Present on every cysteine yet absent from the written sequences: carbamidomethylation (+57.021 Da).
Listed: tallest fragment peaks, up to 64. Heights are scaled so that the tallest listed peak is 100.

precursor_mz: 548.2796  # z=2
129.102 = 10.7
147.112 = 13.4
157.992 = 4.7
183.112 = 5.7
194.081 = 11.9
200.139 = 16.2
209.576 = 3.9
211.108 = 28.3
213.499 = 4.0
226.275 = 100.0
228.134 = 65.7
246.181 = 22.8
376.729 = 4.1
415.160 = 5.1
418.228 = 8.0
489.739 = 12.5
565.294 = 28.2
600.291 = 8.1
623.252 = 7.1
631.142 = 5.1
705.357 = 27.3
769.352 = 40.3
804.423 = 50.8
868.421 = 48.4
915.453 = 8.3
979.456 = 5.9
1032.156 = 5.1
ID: VQVGM(+15.99)FGDVK [99%]
Chemical formula: C48H78N12O15S
Precursor error: +1.5 ppm
Share of listed intensity explained: 69%
Backbone bonds with an ion: 6 of 9
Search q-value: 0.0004
Observed mass: 1094.545 Da
Fragment annotation: y1 147.112 | y2 246.181 | y4 418.228 | y5 565.294 | y7 769.352 | y8 868.421 | b2 228.134 | y1-H2O 129.102 | y7-CH4SO 705.357 | y8-CH4SO 804.423 | y9-NH3 979.456 | y9-H2O²⁺ 489.739 | b2-NH3 211.108 | a2 200.139

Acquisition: Organisms in this study: Synechocystis sp. PCC 6803 and Chlamydomonas reinhardtii. The study identifies interaction partners of the chloroplast protein VIA1 and the thylakoid remodelling factor VIPP1, using FLAG and anti-VIPP1 co-immunoprecipitation with mass spectrometry in Chlamydomonas reinhardtii under standard and high light, in wild type and via1 backgrounds, with bead-only or untagged controls. A FLAG IP of a tagged VIA1 ortholog in Synechocystis sp. PCC 6803 tests conservation. Digitonin lysis, anti-VIPP1 (Protein A Dynabeads) or anti-FLAG M2 immunoprecipitation, SDS-PAGE, in-gel reduction, alkylation and trypsin digestion; nano-LC C18 with Orbitrap Exploris 480 FAIMS DDA or Orbitrap Astral DIA. Conditions of this sample: extract: co-immunoprecipitation eluate, in-gel trypsin digest. Digestion: trypsin. Spectra were acquired by HCD fragmentation.